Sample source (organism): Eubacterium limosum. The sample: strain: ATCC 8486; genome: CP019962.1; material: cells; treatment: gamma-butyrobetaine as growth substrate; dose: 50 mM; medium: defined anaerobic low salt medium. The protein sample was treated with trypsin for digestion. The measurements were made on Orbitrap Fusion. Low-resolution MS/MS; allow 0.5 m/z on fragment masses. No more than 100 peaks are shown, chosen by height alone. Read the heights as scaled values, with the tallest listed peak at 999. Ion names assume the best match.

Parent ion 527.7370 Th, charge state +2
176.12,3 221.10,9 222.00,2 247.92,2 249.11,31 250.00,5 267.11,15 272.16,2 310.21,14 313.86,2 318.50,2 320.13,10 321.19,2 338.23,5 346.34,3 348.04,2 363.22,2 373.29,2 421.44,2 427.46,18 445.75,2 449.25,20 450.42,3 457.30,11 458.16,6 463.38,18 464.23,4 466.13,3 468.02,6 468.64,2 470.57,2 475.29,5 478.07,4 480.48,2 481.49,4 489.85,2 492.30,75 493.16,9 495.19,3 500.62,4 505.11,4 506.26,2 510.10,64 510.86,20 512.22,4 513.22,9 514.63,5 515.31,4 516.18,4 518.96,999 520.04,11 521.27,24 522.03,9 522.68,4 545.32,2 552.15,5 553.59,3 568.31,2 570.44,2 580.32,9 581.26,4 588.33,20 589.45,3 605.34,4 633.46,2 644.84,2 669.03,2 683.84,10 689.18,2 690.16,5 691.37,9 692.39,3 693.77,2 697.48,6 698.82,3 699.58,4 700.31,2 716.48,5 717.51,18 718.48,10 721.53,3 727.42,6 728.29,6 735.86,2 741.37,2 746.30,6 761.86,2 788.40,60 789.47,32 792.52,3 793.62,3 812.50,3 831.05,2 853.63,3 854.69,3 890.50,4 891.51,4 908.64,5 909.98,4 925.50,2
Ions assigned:
588.33  y4+
788.40  y6+
249.11  b2-H2O+
449.25  b4-H2O+
518.96  precursor-H2O++
450.42  b4-H2O+ M+1
589.45  y4+ M+1
789.47  y6+ M+1
Match: EHAEMFYK, near certain
Molecular formula: C48H67N11O14S
Precursor mass error: +0.5 ppm
Bond coverage: 2 of 7
From protein: Rubrerythrin family protein (B2M23_05680, A0AAC9QSX9)
Protein positions: 55-62
Species: Eubacterium limosum
Measured neutral mass: 1053.459 Da